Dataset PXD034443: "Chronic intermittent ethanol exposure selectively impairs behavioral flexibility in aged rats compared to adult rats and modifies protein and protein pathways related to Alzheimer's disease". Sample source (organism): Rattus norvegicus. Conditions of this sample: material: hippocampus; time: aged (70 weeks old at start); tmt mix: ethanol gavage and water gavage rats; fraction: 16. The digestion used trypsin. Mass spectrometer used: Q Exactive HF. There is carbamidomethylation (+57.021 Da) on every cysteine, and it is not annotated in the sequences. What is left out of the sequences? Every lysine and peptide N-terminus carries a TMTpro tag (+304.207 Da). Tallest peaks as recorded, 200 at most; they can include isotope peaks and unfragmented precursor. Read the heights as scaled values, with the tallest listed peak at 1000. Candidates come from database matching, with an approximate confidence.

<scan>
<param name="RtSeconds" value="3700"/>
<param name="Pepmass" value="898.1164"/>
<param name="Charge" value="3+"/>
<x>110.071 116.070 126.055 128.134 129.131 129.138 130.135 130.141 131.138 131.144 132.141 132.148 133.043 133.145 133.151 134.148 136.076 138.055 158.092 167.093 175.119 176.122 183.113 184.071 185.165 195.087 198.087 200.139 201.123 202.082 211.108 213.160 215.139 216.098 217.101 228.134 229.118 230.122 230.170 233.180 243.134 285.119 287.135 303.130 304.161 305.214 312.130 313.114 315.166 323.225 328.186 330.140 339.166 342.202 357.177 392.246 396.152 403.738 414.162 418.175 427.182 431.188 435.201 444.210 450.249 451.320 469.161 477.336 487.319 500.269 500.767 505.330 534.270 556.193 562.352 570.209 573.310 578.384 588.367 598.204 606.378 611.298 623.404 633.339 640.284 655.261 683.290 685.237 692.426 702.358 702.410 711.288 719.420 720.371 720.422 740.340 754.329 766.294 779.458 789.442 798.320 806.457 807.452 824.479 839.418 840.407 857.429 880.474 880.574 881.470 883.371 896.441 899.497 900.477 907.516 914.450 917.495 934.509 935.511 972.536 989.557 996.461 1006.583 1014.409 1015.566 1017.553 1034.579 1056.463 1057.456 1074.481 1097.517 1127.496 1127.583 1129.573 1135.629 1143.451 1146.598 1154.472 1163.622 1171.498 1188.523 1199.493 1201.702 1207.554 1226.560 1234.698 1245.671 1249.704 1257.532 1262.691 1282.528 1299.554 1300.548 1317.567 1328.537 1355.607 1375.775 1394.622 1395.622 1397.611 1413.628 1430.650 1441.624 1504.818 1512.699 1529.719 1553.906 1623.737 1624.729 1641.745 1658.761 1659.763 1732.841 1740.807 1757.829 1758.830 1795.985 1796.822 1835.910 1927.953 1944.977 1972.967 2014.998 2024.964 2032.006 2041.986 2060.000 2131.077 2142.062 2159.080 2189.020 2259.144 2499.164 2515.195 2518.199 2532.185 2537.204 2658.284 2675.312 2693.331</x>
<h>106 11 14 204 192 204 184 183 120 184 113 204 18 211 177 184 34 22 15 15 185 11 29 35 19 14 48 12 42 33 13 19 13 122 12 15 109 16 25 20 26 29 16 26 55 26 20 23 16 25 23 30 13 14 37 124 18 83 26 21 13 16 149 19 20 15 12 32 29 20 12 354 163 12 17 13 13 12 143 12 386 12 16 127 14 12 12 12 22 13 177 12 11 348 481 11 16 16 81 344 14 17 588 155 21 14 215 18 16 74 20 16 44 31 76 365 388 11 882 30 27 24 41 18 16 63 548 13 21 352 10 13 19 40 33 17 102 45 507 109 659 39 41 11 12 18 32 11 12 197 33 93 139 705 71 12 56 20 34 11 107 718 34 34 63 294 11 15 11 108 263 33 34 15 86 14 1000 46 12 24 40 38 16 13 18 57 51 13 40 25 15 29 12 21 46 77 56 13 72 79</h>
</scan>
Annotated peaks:
175.119  y(1)+
304.161  y(2)+
435.201  y(3)+
534.270  y(4)+
633.339  y(5)+
720.371  y(6)+
857.429  y(7)+
914.450  y(8)+
1074.481  y(9)+
1188.523  y(10)+
1317.567  y(11)+
1430.650  y(12)+
1529.719  y(13)+
1658.761  y(14)+
1757.829  y(15)+
392.246  b(1)+
505.330  b(2)+
606.378  b(3)+
720.422  b(4)+
807.452  b(5)+
935.511  b(6)+
1034.579  b(7)+
1163.622  b(8)+
1262.691  b(9)+
1375.775  b(10)+
1504.818  b(11)+
1835.910  b(14)+
1972.967  b(15)+
2060.000  b(16)+
2159.080  b(17)+
1129.573  b(18)++
158.092  y(1)-NH3+
287.135  y(2)-NH3+
418.175  y(3)-NH3+
702.358  y(6)-H2O+
839.418  y(7)-H2O+
840.407  y(7)-NH3+
896.441  y(8)-H2O+
1056.463  y(9)-H2O+
1057.456  y(9)-NH3+
1171.498  y(10)-NH3+
1299.554  y(11)-H2O+
1300.548  y(11)-NH3+
1413.628  y(12)-NH3+
1512.699  y(13)-NH3+
1641.745  y(14)-NH3+
1740.807  y(15)-NH3+
487.319  b(2)-H2O+
588.367  b(3)-H2O+
702.410  b(4)-H2O+
789.442  b(5)-H2O+
917.495  b(6)-H2O+
1017.553  b(7)-NH3+
1146.598  b(8)-NH3+
1245.671  b(9)-NH3+
2041.986  b(16)-H2O+
477.336  a(2)+
578.384  a(3)+
692.426  a(4)+
779.458  a(5)+
907.516  a(6)+
1006.583  a(7)+
1135.629  a(8)+
1234.698  a(9)+
1944.977  a(15)+
2032.006  a(16)+
2131.077  a(17)+
167.093  int. GH-CO
184.071  int. NS-H2O
185.165  int. VL-CO
195.087  int. GH
198.087  int. TN-H2O
200.139  int. QV-CO
201.123  int. VE-CO
202.082  int. NS
211.108  int. VE-H2O
213.160  int. VL
215.139  int. IT
216.098  int. TN
228.134  int. QV
229.118  int. VE
243.134  int. LE
285.119  int. TNS-H2O
303.130  int. TNS
312.130  int. NSQ-H2O
315.166  int. SQV
328.186  int. VEV
330.140  int. NSQ
339.166  int. QVE-H2O
342.202  int. EVL
357.177  int. QVE
431.188  int. TNSQ
444.210  int. SQVE
469.161  int. NCGH
110.071  imm H
133.043  imm C(cam)
305.214  whole tag
128.134  tag reporter
129.131  tag reporter
129.138  tag reporter
130.135  tag reporter
130.141  tag reporter
131.138  tag reporter
131.144  tag reporter
132.141  tag reporter
132.148  tag reporter
133.145  tag reporter
133.151  tag reporter
134.148  tag reporter
176.122  y(1)+ iso1
217.101  int. TN iso1
230.122  int. VE iso1
1659.763  y(14)+ iso1
1758.830  y(15)+ iso1
Interpretation: SITNSQVEVLENCGHSVVMER
Match confidence: high
Other possibilities: none
Mods: only the fixed ones
Precursor mass error: -0.3 ppm
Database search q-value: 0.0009
Protein match: Monoacylglycerol lipase ABHD6 (Abhd6, Q5XI64)